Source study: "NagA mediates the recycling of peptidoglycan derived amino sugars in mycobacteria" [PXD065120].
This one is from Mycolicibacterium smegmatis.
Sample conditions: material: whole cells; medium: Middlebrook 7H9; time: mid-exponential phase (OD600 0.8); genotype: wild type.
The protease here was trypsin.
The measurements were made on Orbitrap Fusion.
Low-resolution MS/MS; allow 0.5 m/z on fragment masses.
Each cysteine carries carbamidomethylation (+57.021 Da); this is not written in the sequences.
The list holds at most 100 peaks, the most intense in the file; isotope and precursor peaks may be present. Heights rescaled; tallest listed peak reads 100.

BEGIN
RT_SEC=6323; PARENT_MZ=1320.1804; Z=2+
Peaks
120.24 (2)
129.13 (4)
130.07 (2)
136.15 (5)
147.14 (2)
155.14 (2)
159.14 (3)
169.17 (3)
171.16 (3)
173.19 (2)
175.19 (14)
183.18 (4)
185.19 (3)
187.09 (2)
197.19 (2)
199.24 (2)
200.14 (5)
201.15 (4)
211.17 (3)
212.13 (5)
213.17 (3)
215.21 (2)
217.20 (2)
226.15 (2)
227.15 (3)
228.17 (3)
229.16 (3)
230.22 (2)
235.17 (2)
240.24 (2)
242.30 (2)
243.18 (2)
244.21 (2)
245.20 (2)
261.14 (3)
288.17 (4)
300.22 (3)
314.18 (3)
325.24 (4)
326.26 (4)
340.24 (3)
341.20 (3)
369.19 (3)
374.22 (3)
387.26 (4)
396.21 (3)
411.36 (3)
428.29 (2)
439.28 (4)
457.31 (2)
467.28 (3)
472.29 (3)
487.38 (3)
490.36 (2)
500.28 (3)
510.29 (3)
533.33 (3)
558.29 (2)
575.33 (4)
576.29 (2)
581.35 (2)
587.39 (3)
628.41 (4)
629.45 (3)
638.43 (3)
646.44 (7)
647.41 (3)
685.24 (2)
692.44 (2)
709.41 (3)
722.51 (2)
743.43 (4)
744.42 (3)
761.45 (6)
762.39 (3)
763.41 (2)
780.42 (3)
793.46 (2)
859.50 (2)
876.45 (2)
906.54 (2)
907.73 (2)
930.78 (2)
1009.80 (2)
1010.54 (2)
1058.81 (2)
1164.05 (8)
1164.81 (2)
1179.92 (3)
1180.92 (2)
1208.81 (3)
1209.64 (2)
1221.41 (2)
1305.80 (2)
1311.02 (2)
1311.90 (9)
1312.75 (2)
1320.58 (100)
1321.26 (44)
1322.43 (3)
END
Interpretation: AQNPNLAALSAAGVSVWLDDLSRDR (near certain, 99%)
Elemental formula: C113H183N35O38; Error: -0.0 ppm; Backbone bonds with an ion: 10 of 24; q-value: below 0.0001; Protein match: Transaldolase (tal, A0QWX9); Location: 2-26; Organism: Mycolicibacterium smegmatis; Neutral mass: 2638.346 Da
Fragment annotation: 159.14 = W immonium; 175.19 = y1; 183.18 = b2-NH3; 200.14 = b2; 314.18 = b3; 411.36 = b4; 428.29 = y3-H2O; 533.33 = y4; 628.41 = y5-H2O; 638.43 = b6; 646.44 = y5; 647.41 = y5 iso1; 692.44 = b7-NH3; 709.41 = b7; 743.43 = y6-H2O; 761.45 = y6; 780.42 = b8; 930.78 = y17 2+; 1164.05 = y22 2+